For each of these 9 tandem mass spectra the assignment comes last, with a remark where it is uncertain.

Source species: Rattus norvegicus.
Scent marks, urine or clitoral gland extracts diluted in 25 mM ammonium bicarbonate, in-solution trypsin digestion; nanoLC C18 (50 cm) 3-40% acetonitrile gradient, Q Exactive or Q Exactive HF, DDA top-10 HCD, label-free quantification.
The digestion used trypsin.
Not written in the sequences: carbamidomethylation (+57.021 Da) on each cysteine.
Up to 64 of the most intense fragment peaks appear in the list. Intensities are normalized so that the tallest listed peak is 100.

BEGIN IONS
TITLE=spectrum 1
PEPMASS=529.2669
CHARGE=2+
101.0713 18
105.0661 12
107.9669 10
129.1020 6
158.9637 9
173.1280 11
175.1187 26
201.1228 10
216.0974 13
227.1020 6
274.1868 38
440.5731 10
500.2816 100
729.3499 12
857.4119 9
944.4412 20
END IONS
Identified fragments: immonium Q = 101.0713, a2+ = 173.1280, y1+ = 175.1187, b2+ = 201.1228, internal SQ = 216.0974, internal PE = 227.1020, y2+ = 274.1868, y4+ = 500.2816, y6+ = 729.3499, y7+ = 857.4119, y8+ = 944.4412
Ranked matches:
- ISQNDPEVR | 99%
Elemental formula: C43H72N14O17 | Specificity: one end was not made by the enzyme

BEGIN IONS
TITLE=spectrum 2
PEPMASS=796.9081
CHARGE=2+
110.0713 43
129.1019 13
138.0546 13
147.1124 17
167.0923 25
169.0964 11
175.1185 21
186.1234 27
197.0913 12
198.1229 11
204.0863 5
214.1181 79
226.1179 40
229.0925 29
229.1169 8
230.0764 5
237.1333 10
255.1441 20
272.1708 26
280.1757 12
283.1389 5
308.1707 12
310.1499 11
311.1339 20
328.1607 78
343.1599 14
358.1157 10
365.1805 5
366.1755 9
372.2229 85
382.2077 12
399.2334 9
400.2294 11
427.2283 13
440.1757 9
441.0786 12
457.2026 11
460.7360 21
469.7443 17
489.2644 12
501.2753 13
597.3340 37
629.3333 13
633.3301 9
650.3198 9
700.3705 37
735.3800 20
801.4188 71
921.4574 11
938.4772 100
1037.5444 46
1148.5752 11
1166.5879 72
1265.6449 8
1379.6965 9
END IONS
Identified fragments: immonium H = 110.0713, y1+ = 175.1185, a2+ = 186.1234, b2-NH3+ = 197.0913, internal QP-CO = 198.1229, b2+ = 214.1181, internal QP = 226.1179, internal NN = 229.0925, internal VE = 229.1169, internal VH = 237.1333, y2-NH3+ = 255.1441, y2+ = 272.1708, b3-H2O+ = 310.1499, b3-NH3+ = 311.1339, b3+ = 328.1607, internal NVE = 343.1599, internal EVH = 366.1755, a4+ = 399.2334, y3+ = 400.2294, b4+ = 427.2283, internal NNVE = 457.2026, y8-H2O++ = 460.7360, y8++ = 469.7443, y4+ = 501.2753, y5+ = 629.3333, y11++ = 633.3301, y6+ = 700.3705, y7+ = 801.4188, y8-NH3+ = 921.4574, y8+ = 938.4772, y9+ = 1037.5444, y10-H2O+ = 1148.5752, y10+ = 1166.5879, y11+ = 1265.6449, y12+ = 1379.6965
Ranked matches:
- VNNVEVHTAQTQPR | 99%
Elemental formula: C66H109N23O23 | Specificity: one end was not made by the enzyme

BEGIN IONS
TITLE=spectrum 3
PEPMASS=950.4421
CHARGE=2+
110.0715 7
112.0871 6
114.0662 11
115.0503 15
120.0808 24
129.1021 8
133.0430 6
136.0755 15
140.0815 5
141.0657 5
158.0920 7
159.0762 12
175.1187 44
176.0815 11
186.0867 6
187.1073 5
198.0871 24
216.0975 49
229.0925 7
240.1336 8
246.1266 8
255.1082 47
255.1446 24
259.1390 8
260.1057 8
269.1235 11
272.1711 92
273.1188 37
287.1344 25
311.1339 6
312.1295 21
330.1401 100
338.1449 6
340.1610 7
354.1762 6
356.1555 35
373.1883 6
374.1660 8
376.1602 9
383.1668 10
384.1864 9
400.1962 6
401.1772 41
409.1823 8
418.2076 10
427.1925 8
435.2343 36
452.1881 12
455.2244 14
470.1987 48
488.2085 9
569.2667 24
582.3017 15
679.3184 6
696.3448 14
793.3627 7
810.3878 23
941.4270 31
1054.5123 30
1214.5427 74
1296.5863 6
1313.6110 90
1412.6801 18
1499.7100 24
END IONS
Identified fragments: immonium R-NH3 = 112.0871, b1+ = 115.0503, immonium F = 120.0808, immonium C(cam) = 133.0430, immonium Y = 136.0755, internal TG-H2O = 141.0657, y1-NH3+ = 158.0920, internal TG = 159.0762, y1+ = 175.1187, internal GGA = 186.0867, internal SV = 187.1073, b2-H2O+ = 198.0871, b2+ = 216.0975, internal NN = 229.0925, b3-H2O+ = 255.1082, y2-NH3+ = 255.1446, internal VC = 260.1057, y2+ = 272.1711, b3+ = 273.1188, internal TGGA = 287.1344, b4-H2O+ = 312.1295, b4+ = 330.1401, internal VCL = 373.1883, internal NNF = 376.1602, b5-H2O+ = 383.1668, b5+ = 401.1772, y3-NH3+ = 418.2076, y3+ = 435.2343, b6-H2O+ = 470.1987, b6+ = 488.2085, b7-H2O+ = 569.2667, y4+ = 582.3017, y5-NH3+ = 679.3184, y5+ = 696.3448, y6-NH3+ = 793.3627, y6+ = 810.3878, y7+ = 941.4270, y8+ = 1054.5123, y9+ = 1214.5427, y10-NH3+ = 1296.5863, y10+ = 1313.6110, y11+ = 1412.6801, y12+ = 1499.7100
Ranked matches:
- [Carbamyl]-ATGGASVVCLMNNFYPR | 90%
Elemental formula: C81H126N24O25S2

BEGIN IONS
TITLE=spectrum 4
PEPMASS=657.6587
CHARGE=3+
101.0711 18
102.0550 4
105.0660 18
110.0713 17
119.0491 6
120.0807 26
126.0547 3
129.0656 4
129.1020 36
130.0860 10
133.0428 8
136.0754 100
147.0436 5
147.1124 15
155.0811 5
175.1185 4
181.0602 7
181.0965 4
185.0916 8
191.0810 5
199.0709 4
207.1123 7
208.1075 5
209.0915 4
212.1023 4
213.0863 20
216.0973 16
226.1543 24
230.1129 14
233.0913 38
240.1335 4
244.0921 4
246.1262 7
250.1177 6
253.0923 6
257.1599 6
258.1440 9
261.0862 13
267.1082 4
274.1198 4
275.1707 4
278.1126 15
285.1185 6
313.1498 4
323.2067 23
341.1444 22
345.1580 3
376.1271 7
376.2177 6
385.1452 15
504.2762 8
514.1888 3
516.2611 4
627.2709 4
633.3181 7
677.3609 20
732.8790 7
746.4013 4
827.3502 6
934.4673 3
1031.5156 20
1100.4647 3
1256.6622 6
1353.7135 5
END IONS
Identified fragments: immonium Q = 101.0711, immonium E = 102.0550, y1-H2O+ = 129.1020, y1-NH3+ = 130.0860, immonium Y = 136.0754, y1+ = 147.1124, internal GAT-H2O = 212.1023, internal GAT = 230.1129, a2+ = 250.1177, y2-H2O+ = 257.1599, y2-NH3+ = 258.1440, b2-NH3+ = 261.0862, y2+ = 275.1707, b2+ = 278.1126, internal PPK = 323.2067, internal PDQ = 341.1444, y3+ = 376.2177, y5+ = 504.2762, y10++ = 516.2611, y6+ = 633.3181, y13++ = 677.3609, y14-NH3++ = 732.8790, y7+ = 746.4013, y9+ = 934.4673, y10+ = 1031.5156, y12+ = 1256.6622, y13+ = 1353.7135
Ranked matches:
- YNPDQPPKPGMIEGATQK | 99%
Elemental formula: C86H135N23O28S | Taxon: Rattus norvegicus | Specificity: one end was not made by the enzyme

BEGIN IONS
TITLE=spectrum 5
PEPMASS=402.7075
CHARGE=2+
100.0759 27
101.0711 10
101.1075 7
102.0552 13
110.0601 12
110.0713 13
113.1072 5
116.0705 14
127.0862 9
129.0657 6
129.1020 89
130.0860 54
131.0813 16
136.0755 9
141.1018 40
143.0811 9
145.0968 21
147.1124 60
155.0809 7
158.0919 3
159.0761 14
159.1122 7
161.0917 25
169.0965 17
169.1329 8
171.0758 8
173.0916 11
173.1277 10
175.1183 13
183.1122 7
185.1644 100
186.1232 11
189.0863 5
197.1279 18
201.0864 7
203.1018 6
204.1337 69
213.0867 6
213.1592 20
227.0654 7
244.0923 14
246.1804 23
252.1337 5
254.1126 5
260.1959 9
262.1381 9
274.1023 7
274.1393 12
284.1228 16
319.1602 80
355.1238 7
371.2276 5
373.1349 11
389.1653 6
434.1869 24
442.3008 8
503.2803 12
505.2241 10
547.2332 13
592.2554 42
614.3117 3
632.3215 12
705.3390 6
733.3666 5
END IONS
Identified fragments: immonium Q = 101.0711, immonium K = 101.1075, immonium E = 102.0552, y1-H2O+ = 129.1020, y1-NH3+ = 130.0860, a2+ = 145.0968, y1+ = 147.1124, b2-H2O+ = 155.0809, b2+ = 173.0916, y2+ = 260.1959, a3+ = 274.1393, b3-H2O+ = 284.1228, internal EDQ-H2O = 355.1238, y3-NH3+ = 371.2276, internal EDQ = 373.1349, y4+ = 503.2803, y5-H2O+ = 614.3117, y5+ = 632.3215, y6+ = 733.3666
Ranked matches:
- ATEDQLK | 80%
- another sequence or form | 20%

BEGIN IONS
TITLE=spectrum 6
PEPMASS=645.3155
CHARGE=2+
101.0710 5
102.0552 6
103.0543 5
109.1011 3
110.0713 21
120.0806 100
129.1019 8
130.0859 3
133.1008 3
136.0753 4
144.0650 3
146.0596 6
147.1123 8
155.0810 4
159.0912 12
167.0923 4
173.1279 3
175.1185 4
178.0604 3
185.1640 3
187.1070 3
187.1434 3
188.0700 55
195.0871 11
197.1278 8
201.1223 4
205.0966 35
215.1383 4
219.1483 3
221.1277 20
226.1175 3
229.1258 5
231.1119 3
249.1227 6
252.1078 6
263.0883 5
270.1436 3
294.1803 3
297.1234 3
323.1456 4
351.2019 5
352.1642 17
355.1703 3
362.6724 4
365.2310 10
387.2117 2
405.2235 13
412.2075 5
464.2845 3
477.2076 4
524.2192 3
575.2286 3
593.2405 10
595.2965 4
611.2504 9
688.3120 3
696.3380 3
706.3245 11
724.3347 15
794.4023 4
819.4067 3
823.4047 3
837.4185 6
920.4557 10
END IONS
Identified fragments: immonium H = 110.0713, immonium F = 120.0806, immonium W = 159.0912, a2+ = 167.0923, internal SI-CO = 173.1279, internal LT-CO = 187.1434, b2+ = 195.0871, internal LT-H2O = 197.1278, internal SI = 201.1223, y1+ = 205.0966, internal LT = 215.1383, internal TF-CO = 221.1277, internal TF-H2O = 231.1119, internal TF = 249.1227, b3+ = 252.1078, b8-H2O++ = 297.1234, b4+ = 323.1456, y2+ = 352.1642, b9++ = 362.6724, b7+ = 524.2192, b8-H2O+ = 593.2405, b8+ = 611.2504, a9+ = 696.3380, b9-H2O+ = 706.3245, b9+ = 724.3347, b10-H2O+ = 819.4067, b10+ = 837.4185, b11-H2O+ = 920.4557
Ranked matches:
- GHGAGGSSILTFW | 99%
Elemental formula: C59H84N16O17 | Specificity: one end was not made by the enzyme

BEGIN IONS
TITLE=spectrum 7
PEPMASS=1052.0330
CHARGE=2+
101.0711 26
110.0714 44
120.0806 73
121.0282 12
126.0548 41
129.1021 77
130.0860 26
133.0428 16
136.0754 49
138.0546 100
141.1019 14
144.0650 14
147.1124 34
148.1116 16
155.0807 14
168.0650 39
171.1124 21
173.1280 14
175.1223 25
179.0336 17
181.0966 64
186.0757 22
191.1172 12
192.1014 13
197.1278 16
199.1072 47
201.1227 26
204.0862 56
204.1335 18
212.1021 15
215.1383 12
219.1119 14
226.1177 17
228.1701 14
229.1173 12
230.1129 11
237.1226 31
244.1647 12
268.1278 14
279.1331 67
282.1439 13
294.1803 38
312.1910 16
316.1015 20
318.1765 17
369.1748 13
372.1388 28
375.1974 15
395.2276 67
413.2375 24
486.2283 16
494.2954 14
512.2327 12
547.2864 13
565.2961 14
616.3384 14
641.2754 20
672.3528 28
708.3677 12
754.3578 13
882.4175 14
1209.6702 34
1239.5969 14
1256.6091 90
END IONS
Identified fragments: no ion series assigned
Ranked matches: no confident match

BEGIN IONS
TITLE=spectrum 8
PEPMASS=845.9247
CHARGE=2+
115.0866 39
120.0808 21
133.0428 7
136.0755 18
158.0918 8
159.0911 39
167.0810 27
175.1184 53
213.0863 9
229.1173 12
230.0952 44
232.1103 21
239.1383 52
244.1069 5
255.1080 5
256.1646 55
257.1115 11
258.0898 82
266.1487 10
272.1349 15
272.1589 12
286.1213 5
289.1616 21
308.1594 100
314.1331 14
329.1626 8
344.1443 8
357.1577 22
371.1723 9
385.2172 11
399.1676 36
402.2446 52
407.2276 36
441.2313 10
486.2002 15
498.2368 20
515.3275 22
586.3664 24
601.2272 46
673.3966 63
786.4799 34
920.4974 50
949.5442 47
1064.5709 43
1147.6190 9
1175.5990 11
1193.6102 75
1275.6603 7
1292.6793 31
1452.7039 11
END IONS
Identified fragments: immonium C(cam) = 133.0428, immonium Y = 136.0755, y1-NH3+ = 158.0918, y1+ = 175.1184, internal VE = 229.1173, internal PC-CO = 230.0952, b2+ = 239.1383, internal PC = 258.0898, y2-NH3+ = 272.1349, internal LSA = 272.1589, y2+ = 289.1616, internal VED = 344.1443, internal PCV = 357.1577, a3+ = 371.1723, y3-NH3+ = 385.2172, b3+ = 399.1676, y3+ = 402.2446, internal PCVE = 486.2002, b4+ = 498.2368, y4+ = 515.3275, y5+ = 586.3664, internal PCVED = 601.2272, y6+ = 673.3966, y7+ = 786.4799, y8+ = 949.5442, y9+ = 1064.5709, y10-H2O+ = 1175.5990, y10+ = 1193.6102, y11-NH3+ = 1275.6603, y11+ = 1292.6793, y12+ = 1452.7039
Ranked matches:
- [Formyl]-LPCVEDYLSAILNR | 85%
- another sequence or form | 15%
Elemental formula: C74H119N19O24S | Taxon: Rattus norvegicus

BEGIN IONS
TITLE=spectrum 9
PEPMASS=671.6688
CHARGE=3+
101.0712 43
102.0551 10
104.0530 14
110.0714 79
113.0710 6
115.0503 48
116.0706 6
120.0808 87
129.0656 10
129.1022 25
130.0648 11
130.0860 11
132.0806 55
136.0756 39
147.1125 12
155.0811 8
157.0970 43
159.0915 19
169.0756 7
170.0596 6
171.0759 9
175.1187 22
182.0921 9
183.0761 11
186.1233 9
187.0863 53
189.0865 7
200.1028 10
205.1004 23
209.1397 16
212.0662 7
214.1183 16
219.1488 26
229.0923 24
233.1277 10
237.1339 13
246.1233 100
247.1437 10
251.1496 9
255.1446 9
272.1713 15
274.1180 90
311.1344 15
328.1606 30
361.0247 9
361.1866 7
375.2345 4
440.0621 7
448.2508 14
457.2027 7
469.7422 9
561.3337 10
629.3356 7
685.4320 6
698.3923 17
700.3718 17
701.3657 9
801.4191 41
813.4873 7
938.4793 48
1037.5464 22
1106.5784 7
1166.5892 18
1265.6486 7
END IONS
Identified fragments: immonium Q = 101.0712, immonium E = 102.0551, immonium H = 110.0714, immonium F = 120.0808, immonium W = 159.0915, y1+ = 175.1187, internal VN-CO = 186.1233, internal AQ = 200.1028, internal VH-CO = 209.1397, internal VN = 214.1183, internal FV-CO = 219.1488, internal NN = 229.0923, internal VH = 237.1339, a2+ = 246.1233, internal FV = 247.1437, y2-NH3+ = 255.1446, y2+ = 272.1713, b2+ = 274.1180, internal VNN = 328.1606, internal FVN = 361.1866, internal NNVE = 457.2027, y8++ = 469.7422, y5+ = 629.3356, y6+ = 700.3718, y7+ = 801.4191, y8+ = 938.4793, y9+ = 1037.5464, y10+ = 1166.5892, y11+ = 1265.6486
Ranked matches:
- SWFVNNVEVHTAQTQPR | 98%
Elemental formula: C89H133N27O27 | Specificity: one end was not made by the enzyme